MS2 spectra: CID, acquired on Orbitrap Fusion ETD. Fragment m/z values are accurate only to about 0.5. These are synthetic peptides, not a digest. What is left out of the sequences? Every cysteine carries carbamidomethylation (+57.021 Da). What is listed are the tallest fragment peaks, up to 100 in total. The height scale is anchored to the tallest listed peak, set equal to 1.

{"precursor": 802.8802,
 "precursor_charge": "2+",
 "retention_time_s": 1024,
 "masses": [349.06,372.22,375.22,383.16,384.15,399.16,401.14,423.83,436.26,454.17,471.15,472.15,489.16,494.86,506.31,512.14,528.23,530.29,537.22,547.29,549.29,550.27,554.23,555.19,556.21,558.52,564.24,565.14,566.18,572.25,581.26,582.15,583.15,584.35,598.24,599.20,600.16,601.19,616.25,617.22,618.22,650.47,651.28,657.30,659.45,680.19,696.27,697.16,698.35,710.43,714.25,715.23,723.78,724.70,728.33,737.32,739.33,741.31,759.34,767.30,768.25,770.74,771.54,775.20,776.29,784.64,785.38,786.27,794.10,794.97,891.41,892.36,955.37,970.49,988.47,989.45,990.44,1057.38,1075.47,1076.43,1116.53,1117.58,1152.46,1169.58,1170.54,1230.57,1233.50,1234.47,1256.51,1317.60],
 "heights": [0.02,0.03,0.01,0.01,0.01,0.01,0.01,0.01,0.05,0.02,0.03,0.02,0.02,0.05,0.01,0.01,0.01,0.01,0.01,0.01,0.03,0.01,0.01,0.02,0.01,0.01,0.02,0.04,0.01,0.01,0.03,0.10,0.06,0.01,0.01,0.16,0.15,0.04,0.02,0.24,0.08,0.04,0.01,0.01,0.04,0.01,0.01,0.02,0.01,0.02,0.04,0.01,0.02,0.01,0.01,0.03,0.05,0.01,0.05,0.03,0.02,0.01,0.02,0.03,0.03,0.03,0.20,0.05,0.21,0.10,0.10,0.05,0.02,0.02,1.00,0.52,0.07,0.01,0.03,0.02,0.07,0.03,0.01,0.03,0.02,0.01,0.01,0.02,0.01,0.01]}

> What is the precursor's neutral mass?
1603.746 Da = 2 × (m/z − 1.00728).

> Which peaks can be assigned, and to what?
y9 891.41, y10 +P 988.47, y10^2+ 494.86, y11 +Q 1116.53, y13^2+ +SN 659.45, y15^2+ +SE 767.30, b6 617.22, b7 +P 714.25, y10-18 970.49, b5-18 471.15, b6-18 599.20, precursor-18^2+ 794.10, b6 isotope 618.22, b7 isotope 715.23, y9 isotope 892.36, y10 isotope 989.45, y11 isotope 1117.58

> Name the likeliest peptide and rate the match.
1. ASESNQPSPGSTLSSR | almost certain